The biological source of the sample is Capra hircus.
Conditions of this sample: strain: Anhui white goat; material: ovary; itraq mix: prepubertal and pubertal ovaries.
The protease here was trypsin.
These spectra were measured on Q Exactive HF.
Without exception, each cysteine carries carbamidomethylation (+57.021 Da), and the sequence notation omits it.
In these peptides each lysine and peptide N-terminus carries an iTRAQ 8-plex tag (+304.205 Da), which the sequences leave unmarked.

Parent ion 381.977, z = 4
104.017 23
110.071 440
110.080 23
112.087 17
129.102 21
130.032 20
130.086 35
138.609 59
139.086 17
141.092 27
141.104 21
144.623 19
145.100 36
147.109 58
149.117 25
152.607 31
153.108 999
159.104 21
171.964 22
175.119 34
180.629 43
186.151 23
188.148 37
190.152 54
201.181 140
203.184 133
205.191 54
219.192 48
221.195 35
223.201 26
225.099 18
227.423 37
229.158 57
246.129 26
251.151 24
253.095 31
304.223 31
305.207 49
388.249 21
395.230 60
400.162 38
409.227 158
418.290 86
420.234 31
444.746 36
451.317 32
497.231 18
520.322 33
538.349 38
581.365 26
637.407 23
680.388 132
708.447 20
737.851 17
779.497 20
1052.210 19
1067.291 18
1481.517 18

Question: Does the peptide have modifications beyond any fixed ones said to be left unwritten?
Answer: No.

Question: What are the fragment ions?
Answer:
  451.317 y1
  538.349 y2
  637.407 y3
  708.447 y4
  418.290 b1
  680.388 b3
  409.227 b4^2
  444.746 b5^2
  400.162 int FDH
  110.071 Imm-H

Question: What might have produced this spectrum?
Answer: LFDHAVSK, secure

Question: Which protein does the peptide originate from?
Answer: long-chain-fatty-acid--CoA ligase (ACSL4, A0A452DJX1), residues 82 to 89.